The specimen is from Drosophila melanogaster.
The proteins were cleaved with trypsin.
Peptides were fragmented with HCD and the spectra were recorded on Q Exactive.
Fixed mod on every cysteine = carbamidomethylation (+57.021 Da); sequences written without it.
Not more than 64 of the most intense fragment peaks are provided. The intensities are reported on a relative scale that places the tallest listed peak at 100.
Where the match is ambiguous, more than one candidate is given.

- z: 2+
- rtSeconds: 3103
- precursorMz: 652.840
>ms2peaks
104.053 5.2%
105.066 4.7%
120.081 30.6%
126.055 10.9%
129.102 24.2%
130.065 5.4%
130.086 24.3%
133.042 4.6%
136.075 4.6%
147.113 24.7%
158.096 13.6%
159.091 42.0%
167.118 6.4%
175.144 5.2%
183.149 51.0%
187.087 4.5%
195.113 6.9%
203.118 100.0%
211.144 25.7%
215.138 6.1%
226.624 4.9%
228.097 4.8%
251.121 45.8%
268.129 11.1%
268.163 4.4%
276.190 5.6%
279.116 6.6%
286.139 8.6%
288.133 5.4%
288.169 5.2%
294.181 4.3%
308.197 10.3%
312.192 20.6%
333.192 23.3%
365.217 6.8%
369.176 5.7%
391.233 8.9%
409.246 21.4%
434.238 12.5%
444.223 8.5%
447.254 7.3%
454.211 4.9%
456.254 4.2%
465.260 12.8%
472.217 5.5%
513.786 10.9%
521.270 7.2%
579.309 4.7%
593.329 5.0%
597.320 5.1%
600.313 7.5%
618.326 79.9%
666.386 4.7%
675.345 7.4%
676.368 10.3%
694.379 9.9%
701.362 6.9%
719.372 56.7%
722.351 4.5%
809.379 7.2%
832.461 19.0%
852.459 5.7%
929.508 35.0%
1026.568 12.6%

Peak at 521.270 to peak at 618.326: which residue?
Gap 97.056: proline (P), residue mass 97.053.

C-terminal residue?
Lysine, symbol K.

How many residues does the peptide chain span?
11 amino acid residues.

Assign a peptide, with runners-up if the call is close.
FMPPITPSTWK - 99%

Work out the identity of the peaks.
104.05 -> immonium M, 120.08 -> immonium F, 129.10 -> y1-18, 130.09 -> y1-17, 147.11 -> y1, 159.09 -> immonium W, 167.12 -> int PP-28, 183.15 -> int PI-28, 195.11 -> int PP, 211.14 -> int PI, 215.14 -> int IT, 251.12 -> a2, 268.13 -> int TPS-18, 279.12 -> b2, 286.14 -> int TPS, 288.13 -> int TW, 294.18 -> int PIT-18, 308.20 -> int PPI, 312.19 -> int PIT, 333.19 -> y2, 409.25 -> int PPIT, 434.24 -> y3, 456.25 -> y8-18^2, 465.26 -> y8^2, 472.22 -> int PSTW, 513.79 -> y9^2, 521.27 -> y4, 579.31 -> y10^2, 593.33 -> int PPITPS, 597.32 -> int PITPST, 600.31 -> y5-18, 618.33 -> y5, 701.36 -> y6-18, 719.37 -> y6, 832.46 -> y7, 929.51 -> y8, 1026.57 -> y9

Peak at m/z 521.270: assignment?
That's y4 at m/z 521.270, in other words the last 4 residues (STWK), charge 1+.

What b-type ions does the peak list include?
b2.